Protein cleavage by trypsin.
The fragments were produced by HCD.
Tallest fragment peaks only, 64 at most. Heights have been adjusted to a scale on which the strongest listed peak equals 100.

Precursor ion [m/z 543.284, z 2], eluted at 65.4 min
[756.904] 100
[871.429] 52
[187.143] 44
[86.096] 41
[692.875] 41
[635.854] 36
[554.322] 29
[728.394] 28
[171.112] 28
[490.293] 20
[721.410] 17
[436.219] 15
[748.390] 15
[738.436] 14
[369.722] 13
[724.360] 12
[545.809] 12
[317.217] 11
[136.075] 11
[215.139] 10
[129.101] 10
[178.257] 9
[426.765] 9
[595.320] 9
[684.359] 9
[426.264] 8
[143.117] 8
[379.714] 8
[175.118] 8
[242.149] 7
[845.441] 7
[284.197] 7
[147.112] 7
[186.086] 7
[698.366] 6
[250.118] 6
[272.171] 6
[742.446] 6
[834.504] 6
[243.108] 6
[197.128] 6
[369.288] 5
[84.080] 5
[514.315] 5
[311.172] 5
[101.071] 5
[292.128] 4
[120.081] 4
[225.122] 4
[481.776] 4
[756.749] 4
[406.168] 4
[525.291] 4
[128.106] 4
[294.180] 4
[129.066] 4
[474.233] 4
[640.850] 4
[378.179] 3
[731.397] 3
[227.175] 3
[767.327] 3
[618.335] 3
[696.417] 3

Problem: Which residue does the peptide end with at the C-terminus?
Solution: Arginine (R)

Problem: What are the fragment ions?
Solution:
* 175.118 = y1
* 595.320 = y4
* 724.360 = y5
* 871.429 = y6
* 436.219 = y6^2
* 215.139 = b2
* 197.128 = b2-H2O
* 187.143 = a2
* 84.080 = immonium K-NH3
* 86.096 = immonium L/I
* 120.081 = immonium F
* 136.075 = immonium Y

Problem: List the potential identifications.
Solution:
* TIFEEYKR [strong]

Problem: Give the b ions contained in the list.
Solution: b2.

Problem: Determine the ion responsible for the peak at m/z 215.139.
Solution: The ion at m/z 215.139 is b2, corresponding to the first 2 residues (TI), charge 1+.